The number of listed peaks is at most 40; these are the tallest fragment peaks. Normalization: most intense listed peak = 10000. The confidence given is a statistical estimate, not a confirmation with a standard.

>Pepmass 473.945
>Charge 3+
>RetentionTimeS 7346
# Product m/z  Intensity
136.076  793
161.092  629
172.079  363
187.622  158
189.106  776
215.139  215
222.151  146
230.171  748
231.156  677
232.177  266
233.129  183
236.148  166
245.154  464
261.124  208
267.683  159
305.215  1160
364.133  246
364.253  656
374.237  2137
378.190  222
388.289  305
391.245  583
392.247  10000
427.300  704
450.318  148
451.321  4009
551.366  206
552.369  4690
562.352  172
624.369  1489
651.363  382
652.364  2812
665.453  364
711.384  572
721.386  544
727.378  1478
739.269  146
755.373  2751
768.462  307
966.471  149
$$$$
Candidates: {"(tmtpro)-SPYCITK(tmtpro)": "almost certain"}
PTMs: a TMTpro tag on the N-terminus and a TMTpro tag on K7
Formula: C52[13C]14H108N10[15N]4O17S
Cleavages seen: 5 of 6
Neutral mass: 1418.813 Da
Explained peaks: y1 = 451.321 | y2 = 552.369 | y3 = 665.453 | y4 = 768.462 | b1 = 392.247 | b3 = 652.364 | b4 = 755.373 | y2-H2O++ = 267.683 | a1 = 364.253 | a3 = 624.369 | a4 = 727.378 | internal IT = 215.139 | internal PY-CO = 233.129 | internal PY = 261.124 | internal PYC = 364.133 | immonium Y = 136.076 | intact tag = 305.215

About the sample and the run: The sample was taken from Mus musculus. The sample: strain: Ts65Dn x B6C3F1 offspring; material: cerebral cortex synaptic fraction; extract: Triton-insoluble synaptic fraction. Proteins were proteolysed with trypsin. Acquisition instrument: Orbitrap Fusion.